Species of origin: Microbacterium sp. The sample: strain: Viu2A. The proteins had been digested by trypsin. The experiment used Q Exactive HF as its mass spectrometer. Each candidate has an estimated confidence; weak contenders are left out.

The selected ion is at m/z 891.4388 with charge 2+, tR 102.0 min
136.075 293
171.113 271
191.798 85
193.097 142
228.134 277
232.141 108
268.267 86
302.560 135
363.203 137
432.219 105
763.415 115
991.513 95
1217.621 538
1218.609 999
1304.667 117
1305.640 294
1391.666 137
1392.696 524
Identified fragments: y2 (232.14); y4 (432.22); y7 (763.42); y9 (991.51); y11 (1217.62); y12 (1304.67); y13 (1391.67); b2 (171.11); b3 (228.13); Y immonium (136.08)
Peptide call: VAGYSSPELDALFAEGR (99%)
Modifications: none | Monoisotopic mass: 1780.8632 Da | Mass error: -0.1 ppm | Cleavages seen: 9 of 16 | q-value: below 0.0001 | Order not fixed by the main ion series: V1-A2, P7-E8, L9-D10, A11-F13, A14-E15, G16-R17